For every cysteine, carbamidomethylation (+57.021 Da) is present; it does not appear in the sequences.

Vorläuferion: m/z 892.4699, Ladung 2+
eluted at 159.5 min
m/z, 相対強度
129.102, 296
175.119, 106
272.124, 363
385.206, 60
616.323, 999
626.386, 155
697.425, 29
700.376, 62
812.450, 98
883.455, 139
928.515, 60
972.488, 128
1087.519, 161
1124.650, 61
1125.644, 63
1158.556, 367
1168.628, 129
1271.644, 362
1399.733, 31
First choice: EAALKLADQLDPALCR - confident, 99%
Formula: C76H130N22O25S | Calculated mass: 1782.9298 Da | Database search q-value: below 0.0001 | Protein match: Orotidine 5'-phosphate decarboxylase (pyrF, Q88LW2) | Location: 18-33 | Measured neutral mass: 1782.925 Da
Marked peaks: 175.119 = y(1), 272.124 = b(3), 385.206 = b(4), 616.323 = y(5), 626.386 = b(6), 697.425 = b(7), 700.376 = y(12)++, 812.450 = b(8), 972.488 = y(8), 1087.519 = y(9), 1158.556 = y(10), 1168.628 = b(11), 1271.644 = y(11), 1399.733 = y(12)

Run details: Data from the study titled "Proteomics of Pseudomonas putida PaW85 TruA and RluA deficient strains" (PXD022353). Species sampled: Pseudomonas putida KT2440. Cells grown in M9 glucose + casamino acids to mid-log (OD580 ~1.0); whole-cell proteome trypsin digested; label-free LC-MS/MS on Agilent 1200 nanoLC with LTQ Orbitrap XL; MaxQuant/Perseus quantification. Sample details: strain: PaW85 (KT2440 isogenic); material: whole cells; genotype: wild type; medium: M9 glucose + casamino acids; time: mid-log phase. Proteins were cut into peptides with trypsin. What were the spectra measured on? LTQ Orbitrap XL.